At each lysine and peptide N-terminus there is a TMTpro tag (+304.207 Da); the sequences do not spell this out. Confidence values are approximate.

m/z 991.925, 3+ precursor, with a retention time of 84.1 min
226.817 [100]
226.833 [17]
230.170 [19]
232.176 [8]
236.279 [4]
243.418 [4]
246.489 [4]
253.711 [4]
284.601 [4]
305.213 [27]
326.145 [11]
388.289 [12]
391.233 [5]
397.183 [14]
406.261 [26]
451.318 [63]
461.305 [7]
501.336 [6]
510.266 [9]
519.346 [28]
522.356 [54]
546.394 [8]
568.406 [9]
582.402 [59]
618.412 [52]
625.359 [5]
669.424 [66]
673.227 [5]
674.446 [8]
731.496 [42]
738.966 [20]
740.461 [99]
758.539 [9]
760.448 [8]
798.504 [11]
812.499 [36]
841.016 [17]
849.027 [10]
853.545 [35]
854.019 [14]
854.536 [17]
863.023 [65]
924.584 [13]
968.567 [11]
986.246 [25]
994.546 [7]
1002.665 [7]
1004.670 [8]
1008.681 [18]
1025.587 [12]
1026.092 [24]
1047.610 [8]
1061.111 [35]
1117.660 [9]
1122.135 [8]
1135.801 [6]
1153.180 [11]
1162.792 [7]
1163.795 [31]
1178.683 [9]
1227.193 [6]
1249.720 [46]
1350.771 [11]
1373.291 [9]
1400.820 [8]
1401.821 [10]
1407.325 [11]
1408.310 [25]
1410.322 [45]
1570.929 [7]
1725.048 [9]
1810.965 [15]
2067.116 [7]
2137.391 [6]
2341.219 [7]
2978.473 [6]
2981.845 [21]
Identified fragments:
y1 +K: 451.32
y2 +A: 522.36
y3 +F: 669.42
y4 +A: 740.46
y5 +I: 853.55
y6 +A: 924.58
y9 +PNN: 1249.72
y9²⁺: 625.36
y10 +T: 1350.77
y14: 1810.97
y15²⁺ +K: 1122.14
y16²⁺ +I: 1178.68
b1 +T: 406.26
b2 +I: 519.35
b3 +V: 618.41
b4 +I: 731.50
b5 +K: 1163.80
b5²⁺: 582.40
b7²⁺ +PS: 674.45
b8²⁺ +E: 738.97
b9²⁺ +F: 812.50
b10 +T: 1725.05
b10²⁺: 863.02
b12²⁺ +PN: 968.57
b13²⁺ +N: 1025.59
b14²⁺ +A: 1061.11
b15²⁺ +I: 1117.66
b16²⁺ +A: 1153.18
b2-H2O: 501.34
b10-H2O²⁺: 854.02
a5: 1135.80
prec-NH3³⁺: 986.25
int. PNN: 326.15
int. PNNA: 397.18
int. PNNAI: 510.27
int. IK: 546.39
int. IVIK: 758.54
tag ion: 305.21
b13²⁺ M+1: 1026.09
Shortlist:
- TIVIKPSEFTPNNAIAFAK - 99%
Modifications: only the fixed ones; Elemental formula: C120[13C]21H228N26[15N]6O36; Monoisotopic mass: 2972.7521 Da; Matched intensity: 68%; Backbone bonds with an ion: 16 of 18; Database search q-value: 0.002; Observed mass: 2972.753 Da; Residues whose order the peaks leave open: P6-S7, P11-N12

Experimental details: Proteolytic enzyme: trypsin. Mass spectrometer: Orbitrap Fusion Lumos.